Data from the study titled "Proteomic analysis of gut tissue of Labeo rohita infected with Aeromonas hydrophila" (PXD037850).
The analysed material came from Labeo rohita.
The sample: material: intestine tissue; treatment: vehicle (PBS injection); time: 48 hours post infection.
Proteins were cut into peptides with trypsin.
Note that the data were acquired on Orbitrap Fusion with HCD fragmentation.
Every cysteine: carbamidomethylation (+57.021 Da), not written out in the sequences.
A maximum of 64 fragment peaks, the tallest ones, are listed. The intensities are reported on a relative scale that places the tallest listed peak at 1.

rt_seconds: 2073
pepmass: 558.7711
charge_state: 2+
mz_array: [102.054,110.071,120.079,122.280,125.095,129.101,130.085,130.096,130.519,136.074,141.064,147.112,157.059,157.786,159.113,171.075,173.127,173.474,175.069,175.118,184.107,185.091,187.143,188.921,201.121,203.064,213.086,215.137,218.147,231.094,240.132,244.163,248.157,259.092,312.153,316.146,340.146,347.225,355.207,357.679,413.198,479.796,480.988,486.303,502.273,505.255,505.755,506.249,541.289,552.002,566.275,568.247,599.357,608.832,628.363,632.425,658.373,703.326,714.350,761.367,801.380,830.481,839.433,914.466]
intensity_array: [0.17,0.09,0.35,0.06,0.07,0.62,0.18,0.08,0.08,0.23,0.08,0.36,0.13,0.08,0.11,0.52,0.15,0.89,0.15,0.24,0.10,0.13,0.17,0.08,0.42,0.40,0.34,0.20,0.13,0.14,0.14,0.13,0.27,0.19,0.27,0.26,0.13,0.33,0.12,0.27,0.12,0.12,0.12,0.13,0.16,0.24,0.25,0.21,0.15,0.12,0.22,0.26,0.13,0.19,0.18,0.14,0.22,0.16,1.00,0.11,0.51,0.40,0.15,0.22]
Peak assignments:
110.071,immonium H
120.079,immonium F
129.101,y1-H2O
130.085,y1-NH3
147.112,y1
175.069,a2
201.121,y2-NH3
203.064,b2
218.147,y2
316.146,b3
355.207,y3
357.679,y6^2+
413.198,internal-DLSP
502.273,y4
506.249,y9-H2O^2+
568.247,internal-PDFHA
714.350,y6
801.380,y7
914.466,y8
Peptide candidates:
#1 SDLSPDFHAK - 99%
Mods: none
Error: +2.6 ppm
Intensity explained: 41%
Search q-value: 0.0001
Neutral mass: 1115.528 Da
Residues the ladder does not order: S1-D2, P5-D6